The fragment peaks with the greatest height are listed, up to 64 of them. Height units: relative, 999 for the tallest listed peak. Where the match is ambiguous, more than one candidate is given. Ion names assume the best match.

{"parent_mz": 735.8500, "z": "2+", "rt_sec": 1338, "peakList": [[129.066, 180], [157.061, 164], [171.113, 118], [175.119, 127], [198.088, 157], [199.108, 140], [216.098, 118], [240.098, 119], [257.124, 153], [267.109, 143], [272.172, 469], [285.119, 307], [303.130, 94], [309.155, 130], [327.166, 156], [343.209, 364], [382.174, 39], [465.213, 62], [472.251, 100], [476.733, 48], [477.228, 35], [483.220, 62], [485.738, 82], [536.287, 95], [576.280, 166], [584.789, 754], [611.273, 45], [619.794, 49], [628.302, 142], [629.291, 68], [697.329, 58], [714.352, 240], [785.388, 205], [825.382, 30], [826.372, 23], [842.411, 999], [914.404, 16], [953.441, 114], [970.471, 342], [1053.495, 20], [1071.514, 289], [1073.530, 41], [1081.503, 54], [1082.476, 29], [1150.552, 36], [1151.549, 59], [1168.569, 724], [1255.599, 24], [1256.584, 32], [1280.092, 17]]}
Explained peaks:
175.119 → y1
272.172 → y2
343.209 → y3
472.251 → y4
714.352 → y6
785.388 → y7
842.411 → y8
970.471 → y9
485.738 → y9++
1071.514 → y10
1168.569 → y11
584.789 → y11++
1255.599 → y12
628.302 → y12++
129.066 → b2
216.098 → b3
303.130 → b4
629.291 → b7
697.329 → y6-NH3
825.382 → y8-NH3
953.441 → y9-NH3
476.733 → y9-H2O++
477.228 → y9-NH3++
1150.552 → y11-H2O
1151.549 → y11-NH3
576.280 → y11-NH3++
619.794 → y12-NH3++
198.088 → b3-H2O
285.119 → b4-H2O
382.174 → b5-H2O
483.220 → b6-H2O
611.273 → b7-H2O
171.113 → internal PT-CO
199.108 → internal PT
257.124 → internal QGA
309.155 → internal PTQ-H2O
327.166 → internal PTQ
Interpretation: AGSSPTQGAQNEAPR 0.99
Modifications: none
Molecular formula: C58H95N21O24
Mass error: -0.3 ppm
Bonds covered: 12 of 14
Source protein: Transcription factor 20 (Tcf20, Q9EPQ8)
Position in protein: 585-599
Protein's organism: Mus musculus
Order not shown by the fragments: A1-G2, Q10-N11

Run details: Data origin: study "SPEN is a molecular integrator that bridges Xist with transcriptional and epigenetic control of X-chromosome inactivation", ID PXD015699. Species: Mus musculus. Experimental condition: material: nuclear extract; extract: GFP-trap immunoprecipitate. Protease: trypsin. Spectra were recorded on Q Exactive HF-X using HCD fragmentation.